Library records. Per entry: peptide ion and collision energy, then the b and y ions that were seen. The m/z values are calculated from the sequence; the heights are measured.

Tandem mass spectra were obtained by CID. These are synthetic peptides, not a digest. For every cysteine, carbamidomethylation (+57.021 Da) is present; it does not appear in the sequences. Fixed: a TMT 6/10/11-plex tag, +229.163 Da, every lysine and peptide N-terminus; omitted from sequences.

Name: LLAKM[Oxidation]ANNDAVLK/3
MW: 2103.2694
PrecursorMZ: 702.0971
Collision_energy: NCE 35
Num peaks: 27
343.254 18 b1
376.276 31 y1
442.820 19 b4++
456.338 13 b2
489.360 50 y2
516.338 7 b5++
527.375 10 b3
551.857 11 b6++
588.428 28 y3
608.878 16 b7++
659.465 100 y4
665.899 18 b8++
723.413 97 b9++
758.932 46 b10++
774.492 14 y5
789.458 8 y10++
808.466 51 b11++
824.976 16 y11++
865.008 17 b12++
881.518 29 y12++
884.633 3 b4
888.535 13 y6
1002.578 11 y7
1073.615 8 y8
1102.706 2 b6
1216.749 1 b7
1220.651 2 y9

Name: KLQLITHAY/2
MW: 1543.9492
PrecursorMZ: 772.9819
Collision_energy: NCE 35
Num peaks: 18
390.177 9 y3
423.229 1 y7++
471.331 11 b4++
491.225 10 y4
527.873 21 b5++
578.397 46 b6++
587.428 7 b1
604.309 4 y5
646.926 100 b7++
682.445 96 b8++
700.512 4 b2
717.393 3 y6
828.571 7 b3
845.452 1 y7
941.655 14 b4
958.536 3 y8
1054.739 36 b5
1155.786 27 b6

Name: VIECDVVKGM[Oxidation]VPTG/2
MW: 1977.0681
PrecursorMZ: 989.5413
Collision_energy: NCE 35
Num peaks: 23
329.239 4 b1
442.323 4 b2
571.365 7 b3
701.412 14 b8++
729.923 15 b9++
731.396 5 b4
803.441 52 b10++
825.426 7 y13++
846.423 25 b5
852.975 100 b11++
901.501 4 b12++
934.523 10 y7
945.491 11 b6
952.025 12 b13++
1033.591 3 y8
1044.560 10 b7
1132.660 8 y9
1247.687 1 y10
1401.818 4 b8
1407.717 3 y11
1536.760 3 y12
1649.844 3 y13
1704.943 1 b11

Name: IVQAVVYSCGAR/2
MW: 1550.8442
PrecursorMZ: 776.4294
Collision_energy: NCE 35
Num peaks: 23
303.178 1 y3
343.254 44 b1
442.323 31 b2
456.224 1 y8++
463.208 7 y4
550.240 10 y5
555.772 1 y10++
570.381 33 b3
605.306 1 y11++
641.418 34 b4
713.304 27 y6
740.487 51 b5
812.372 34 y7
839.555 42 b6
911.440 33 y8
982.477 47 y9
1002.619 21 b7
1089.651 9 b8
1110.536 57 y10
1209.604 100 y11
1249.681 2 b9
1306.703 3 b10
1377.740 8 b11

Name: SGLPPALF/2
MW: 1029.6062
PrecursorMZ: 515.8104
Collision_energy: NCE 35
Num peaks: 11
166.086 10 y1
279.170 15 y2
317.202 15 b1
374.224 5 b2
447.260 5 y4
487.308 100 b3
544.313 90 y5
584.361 5 b4
714.419 10 y7
752.450 95 b6
865.534 40 b7

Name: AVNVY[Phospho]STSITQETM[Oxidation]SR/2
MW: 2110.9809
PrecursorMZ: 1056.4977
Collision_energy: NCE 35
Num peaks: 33
301.207 11 b1
400.276 62 b2
409.186 2 y3
491.237 1 y8++
510.234 25 y4
514.319 70 b3
585.277 21 y10++
613.387 53 b4
639.277 22 y5
750.308 10 y12++
767.335 28 y6
799.842 5 y13++
856.417 37 b5
868.383 100 y7
906.398 1 y15++
943.449 14 b6
981.467 29 y8
1044.496 12 b7
1068.499 24 y9
1131.528 9 b8
1169.547 20 y10
1244.613 25 b9
1256.579 27 y11
1345.660 6 b10
1473.719 22 b11
1499.608 35 y12
1598.677 18 y13
1602.761 38 b12
1703.809 3 b13
1712.720 38 y14
1811.788 12 y15
1850.844 1 b14
1937.876 7 b15

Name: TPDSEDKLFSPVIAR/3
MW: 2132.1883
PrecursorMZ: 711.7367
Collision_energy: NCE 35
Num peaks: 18
331.218 12 b1
543.298 31 b3
555.361 5 y5
616.332 8 b7++
630.330 100 b4
642.393 6 y6
672.874 6 b8++
687.919 13 y10++
746.408 4 b9++
759.372 4 b5
789.462 9 y7
795.956 24 y12++
853.470 2 y13++
874.399 32 b6
887.985 15 b12++
902.546 61 y8
944.527 11 b13++
980.046 18 b14++

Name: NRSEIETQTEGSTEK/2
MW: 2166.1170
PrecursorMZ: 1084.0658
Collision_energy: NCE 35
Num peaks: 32
376.276 22 y1
500.314 11 b2
505.318 8 y2
587.346 8 b3
605.312 8 y9++
606.366 11 y3
669.833 5 y10++
693.398 11 y4
709.360 3 b10++
716.389 27 b4
750.419 100 y5
781.386 5 b12++
790.896 5 y12++
829.473 22 b5
831.910 5 b13++
879.462 27 y6
896.432 19 b14++
912.463 27 y14++
958.516 65 b6
980.510 59 y7
1059.563 78 b7
1108.568 8 y8
1187.622 14 b8
1209.616 59 y9
1288.669 16 b9
1338.659 19 y10
1417.712 54 b10
1451.743 22 y11
1474.734 11 b11
1561.766 5 b12
1667.817 5 y13
1791.856 22 b14

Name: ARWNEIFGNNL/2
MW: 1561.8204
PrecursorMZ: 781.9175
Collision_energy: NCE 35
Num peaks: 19
301.207 2 b1
443.740 13 b5++
457.308 3 b2
500.282 8 b6++
564.278 6 y5
573.817 18 b7++
602.327 6 b8++
631.817 2 y10++
643.388 6 b3
659.349 45 b9++
677.362 3 y6
716.370 100 b10++
757.431 6 b4
886.473 18 b5
999.557 23 b6
1146.626 15 b7
1203.647 6 b8
1262.628 2 y10
1317.690 5 b9

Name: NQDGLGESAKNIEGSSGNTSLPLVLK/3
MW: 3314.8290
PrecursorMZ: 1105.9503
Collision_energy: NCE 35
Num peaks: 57
344.213 4 b1
376.276 18 y1
399.786 2 y5++
472.272 4 b2
489.360 14 y2
499.844 2 y7++
587.299 37 b3
588.428 14 y3
607.390 2 y9++
644.320 5 b4
679.416 4 y11++
701.512 4 y4
729.901 5 b10++
757.404 4 b5
786.923 21 b11++
798.565 68 y5
814.426 7 b6
815.964 9 y14++
843.465 26 b12++
872.506 9 y15++
907.986 47 b13++
911.649 11 y6
936.497 11 b14++
943.468 21 b7
980.013 21 b15++
998.681 39 y7
1023.529 23 b16++
1030.500 25 b8
1052.040 100 b17++
1109.061 5 b18++
1143.675 2 y18++
1159.585 14 b19++
1187.191 7 y19++
1203.101 18 b20++
1213.772 12 y9
1251.713 7 y20++
1259.643 39 b21++
1270.793 11 y10
1280.223 16 y21++
1308.169 12 b22++
1336.765 5 y22++
1357.825 16 y11
1365.276 60 y23++
1414.245 35 b24++
1422.790 7 y24++
1444.857 7 y12
1458.795 5 b10
1470.788 25 b25++
1486.819 4 y25++
1501.879 23 y13
1572.838 5 b11
1630.921 12 y14
1685.922 5 b12
1744.005 4 y15
1814.965 4 b13
1858.048 4 y16
1871.986 2 b14

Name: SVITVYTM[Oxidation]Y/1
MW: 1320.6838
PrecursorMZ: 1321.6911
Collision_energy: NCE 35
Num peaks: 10
416.271 13 b2
529.355 28 b3
593.228 1 y4
630.402 50 b4
729.471 100 b5
793.344 1 y6
892.534 100 b6
906.428 2 y7
993.582 79 b7
1140.617 29 b8

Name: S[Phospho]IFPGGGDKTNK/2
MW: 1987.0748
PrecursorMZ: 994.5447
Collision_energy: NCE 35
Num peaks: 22
376.276 6 y1
397.169 5 b1
490.319 3 y2
591.366 2 y3
657.321 41 b3
666.388 19 y9++
739.922 5 y10++
796.464 21 y11++
806.910 6 b11++
811.395 5 b5
868.417 16 b6
925.438 7 b7
948.624 100 y4
1040.465 42 b8
1063.651 3 y5
1120.673 5 y6
1177.694 9 y7
1234.716 4 y8
1331.768 84 y9
1478.837 18 y10
1591.921 10 y11
1612.814 3 b11